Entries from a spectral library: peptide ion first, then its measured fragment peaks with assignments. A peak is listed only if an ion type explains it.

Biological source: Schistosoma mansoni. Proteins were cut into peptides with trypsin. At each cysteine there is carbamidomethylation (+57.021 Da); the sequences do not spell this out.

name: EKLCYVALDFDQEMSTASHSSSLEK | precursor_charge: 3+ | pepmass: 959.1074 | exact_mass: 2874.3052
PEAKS
(240.134,475) <b2-18>|(244.092,325) <internal-DQ>|(258.144,319) <b2>|(263.102,187) <internal-DF>|(274.122,225) <internal-LC>|(324.099,183) <internal-CY>
(371.229,253) <b3>|(423.169,202) <internal-CYV>|(437.185,218) <internal-LCY>|(563.305,178) <y5>|(650.337,597) <y6>|(775.377,175) <b6-18>
(787.402,333) <y7>|(793.390,186) <b6>|(864.428,234) <b7>|(874.427,532) <y8>|(945.466,302) <y9>|(1046.508,467) <y10>
(1092.539,314) <b9>|(1133.540,999) <y11>|(1264.579,708) <y12>|(1393.623,291) <y13>|(1504.653,286) <y14-17>
Confidence in the match: 99%